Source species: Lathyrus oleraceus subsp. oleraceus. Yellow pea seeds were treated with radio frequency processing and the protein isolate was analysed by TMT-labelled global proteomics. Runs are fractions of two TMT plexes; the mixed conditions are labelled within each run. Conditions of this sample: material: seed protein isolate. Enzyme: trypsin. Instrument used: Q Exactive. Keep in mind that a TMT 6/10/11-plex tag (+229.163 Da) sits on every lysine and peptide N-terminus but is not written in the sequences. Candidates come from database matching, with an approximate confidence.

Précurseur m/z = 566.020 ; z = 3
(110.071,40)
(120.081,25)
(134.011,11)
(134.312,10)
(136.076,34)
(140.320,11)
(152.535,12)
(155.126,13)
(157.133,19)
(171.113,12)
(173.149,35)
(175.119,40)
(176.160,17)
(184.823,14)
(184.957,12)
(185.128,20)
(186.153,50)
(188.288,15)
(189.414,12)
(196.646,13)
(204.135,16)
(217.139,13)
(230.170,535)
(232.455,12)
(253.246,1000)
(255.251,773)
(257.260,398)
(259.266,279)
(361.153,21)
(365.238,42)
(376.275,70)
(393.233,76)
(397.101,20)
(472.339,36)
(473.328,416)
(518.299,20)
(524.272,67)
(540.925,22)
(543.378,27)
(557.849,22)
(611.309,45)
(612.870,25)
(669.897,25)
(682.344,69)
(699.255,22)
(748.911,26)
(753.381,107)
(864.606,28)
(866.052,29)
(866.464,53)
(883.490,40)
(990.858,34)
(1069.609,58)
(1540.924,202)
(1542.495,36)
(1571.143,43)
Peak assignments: 376.275 -> y1, 473.328 -> y2, 472.339 -> y4^2, 543.378 -> y6^2, 393.233 -> b1, 524.272 -> b2, 611.309 -> b3, 682.344 -> b4, 753.381 -> b5, 866.464 -> b6, 365.238 -> a1, 361.153 -> internal-MSAA, 136.076 -> imm Y, 230.170 -> cleaved tag
Best hit: YMSAALKPK [99%]
Mods: only the fixed ones
Molecular formula: C70[13C]12H137N14[15N]3O18S
Neutral mass: 1695.038 Da
Order not fixed by the main ion series: none